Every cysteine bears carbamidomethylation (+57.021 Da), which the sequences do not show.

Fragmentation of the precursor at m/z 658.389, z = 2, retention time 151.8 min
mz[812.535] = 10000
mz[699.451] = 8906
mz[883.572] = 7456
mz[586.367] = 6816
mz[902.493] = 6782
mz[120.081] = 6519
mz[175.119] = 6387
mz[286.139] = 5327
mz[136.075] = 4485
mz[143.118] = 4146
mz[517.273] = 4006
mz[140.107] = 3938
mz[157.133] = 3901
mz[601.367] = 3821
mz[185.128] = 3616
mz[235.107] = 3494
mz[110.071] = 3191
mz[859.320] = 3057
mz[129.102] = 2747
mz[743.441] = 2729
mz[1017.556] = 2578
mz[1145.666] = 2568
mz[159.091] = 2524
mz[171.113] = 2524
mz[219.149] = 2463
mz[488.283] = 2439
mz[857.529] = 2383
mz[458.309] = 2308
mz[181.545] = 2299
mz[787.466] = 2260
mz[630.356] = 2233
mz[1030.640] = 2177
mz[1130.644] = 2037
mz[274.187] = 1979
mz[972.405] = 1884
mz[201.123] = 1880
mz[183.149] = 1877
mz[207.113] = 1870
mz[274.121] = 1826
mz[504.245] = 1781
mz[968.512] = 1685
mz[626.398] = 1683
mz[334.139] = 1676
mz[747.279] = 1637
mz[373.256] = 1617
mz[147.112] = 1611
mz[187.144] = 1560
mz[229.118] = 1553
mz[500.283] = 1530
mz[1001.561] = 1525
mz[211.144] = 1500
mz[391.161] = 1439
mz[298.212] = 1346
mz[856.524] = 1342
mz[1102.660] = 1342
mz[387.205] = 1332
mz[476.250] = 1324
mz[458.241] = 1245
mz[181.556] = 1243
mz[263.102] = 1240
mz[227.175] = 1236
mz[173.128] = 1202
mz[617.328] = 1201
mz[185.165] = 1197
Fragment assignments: {"y1": 175.119, "y2": 274.187, "y3": 458.309, "y4": 586.367, "y5": 699.451, "y6": 812.535, "y7": 883.572, "y8": 1030.640, "y9": 1145.666, "b2": 171.113, "b3": 286.139, "b5": 504.245, "b6": 617.328, "a2": 143.118, "a5": 476.250, "internal ALL": 298.212, "internal DFA": 334.139, "imm. F": 120.081}
Best candidate: GLDFALLQK[+56.0262]VR (probable)
Share of listed intensity explained: 41% | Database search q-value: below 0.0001 | Protein: Protein Red (IK, Q13123) | Position in protein: 165-175 | Organism: Homo sapiens | Observed mass: 1314.763 Da | Order not shown by the fragments: G1-L2

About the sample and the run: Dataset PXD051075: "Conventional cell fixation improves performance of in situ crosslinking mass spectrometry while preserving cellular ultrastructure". The study's record names Escherichia coli and Homo sapiens. Experimental condition: strain: A549; material: cells; treatment: 4% formaldehyde fixation; dose: 1 mM labeling reagent; time: 30 min labeling; medium: Ham's F-12K with 10% FBS. Proteins were cut into peptides with trypsin. Spectra from Orbitrap Eclipse, fragmentation method HCD.